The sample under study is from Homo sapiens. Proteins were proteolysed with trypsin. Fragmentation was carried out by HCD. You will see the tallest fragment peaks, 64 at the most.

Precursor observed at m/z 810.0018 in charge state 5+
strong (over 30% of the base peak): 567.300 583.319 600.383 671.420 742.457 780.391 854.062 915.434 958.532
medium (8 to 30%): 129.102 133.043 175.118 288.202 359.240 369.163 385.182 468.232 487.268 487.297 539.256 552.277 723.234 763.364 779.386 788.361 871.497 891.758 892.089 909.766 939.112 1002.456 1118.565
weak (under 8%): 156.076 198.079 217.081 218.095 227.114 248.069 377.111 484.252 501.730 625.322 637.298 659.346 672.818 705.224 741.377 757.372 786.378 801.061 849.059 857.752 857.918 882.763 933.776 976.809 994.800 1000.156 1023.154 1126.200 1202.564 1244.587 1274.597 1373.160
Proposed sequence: NMKLADDVDLEQVANETHGHVGADLAALC(cam)SEAALQAIR, probability 0.90
Modifications: carbamidomethylation on C29
Molecular formula: C169H277N51O60S2
Precursor mass error: +2.3 ppm
Intensity explained: 50%
Backbone bonds with an ion: 18 of 37
Organism: Homo sapiens
Neutral mass: 4044.973 Da
Order not shown by the fragments: N1-L4, A5-D7, V8-D9, L10-E11, Q12-D24
Peak assignments: 671.420 -> y6, 742.457 -> y7, 854.062 -> b24+++, 915.434 -> b26+++, 600.383 -> y5, 958.532 -> y9, 487.297 -> y4, 871.497 -> y8, 939.112 -> b27+++, 892.089 -> b25+++ isotope, 1002.456 -> b9, 133.043 -> imm(C(cam)), 763.364 -> b14-NH3++, 359.240 -> y3, 1118.565 -> y10, 288.202 -> y2, 891.758 -> b25+++, 175.118 -> y1, 788.361 -> b7, 487.268 -> b4, 218.095 -> a2, 976.809 -> b28+++, 1244.587 -> b11, 217.081 -> internal SE, 377.111 -> internal C(cam)SE, 248.069 -> internal C(cam)S, 501.730 -> b9++